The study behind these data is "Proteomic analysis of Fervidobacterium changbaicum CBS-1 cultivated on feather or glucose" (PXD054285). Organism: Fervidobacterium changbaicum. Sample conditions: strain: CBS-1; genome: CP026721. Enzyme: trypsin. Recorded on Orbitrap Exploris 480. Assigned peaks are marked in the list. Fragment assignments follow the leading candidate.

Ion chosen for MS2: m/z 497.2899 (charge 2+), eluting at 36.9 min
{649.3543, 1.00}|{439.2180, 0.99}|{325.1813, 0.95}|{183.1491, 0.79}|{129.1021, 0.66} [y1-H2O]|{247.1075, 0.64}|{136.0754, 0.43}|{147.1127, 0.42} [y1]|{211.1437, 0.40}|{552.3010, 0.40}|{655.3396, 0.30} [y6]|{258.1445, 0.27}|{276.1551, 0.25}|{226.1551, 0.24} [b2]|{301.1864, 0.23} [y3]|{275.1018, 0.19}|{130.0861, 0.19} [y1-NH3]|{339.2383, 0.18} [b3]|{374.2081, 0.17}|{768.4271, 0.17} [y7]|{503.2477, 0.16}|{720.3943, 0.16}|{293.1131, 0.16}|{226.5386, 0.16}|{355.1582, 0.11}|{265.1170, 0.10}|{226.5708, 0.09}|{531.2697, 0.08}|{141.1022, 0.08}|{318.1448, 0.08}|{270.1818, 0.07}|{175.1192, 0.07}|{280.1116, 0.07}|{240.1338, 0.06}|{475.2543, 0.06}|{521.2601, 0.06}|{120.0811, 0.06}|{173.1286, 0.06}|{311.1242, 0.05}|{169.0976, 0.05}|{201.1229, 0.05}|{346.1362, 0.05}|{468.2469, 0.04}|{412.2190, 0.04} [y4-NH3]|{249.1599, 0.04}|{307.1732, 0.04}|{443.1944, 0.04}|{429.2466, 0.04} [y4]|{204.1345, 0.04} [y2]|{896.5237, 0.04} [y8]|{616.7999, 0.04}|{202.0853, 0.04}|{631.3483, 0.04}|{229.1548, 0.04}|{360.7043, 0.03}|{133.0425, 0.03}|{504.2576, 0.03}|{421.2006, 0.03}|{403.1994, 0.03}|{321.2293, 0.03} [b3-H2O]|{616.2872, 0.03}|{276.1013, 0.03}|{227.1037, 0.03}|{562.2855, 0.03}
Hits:
1. PKLPEQPGK, confident, 99%
PTMs: none | Molecular formula: C45H76N12O13 | Calculated monoisotopic mass: 992.5655 Da | Precursor error: -0.2 ppm | Cleavages seen: 7 of 8 | Protein: Hydroxylamine reductase (hcp, A0ABX5QUP9) | Protein's organism: Fervidobacterium changbaicum | Neutral mass: 992.565 Da | Order not fixed by the main ion series: P4-E5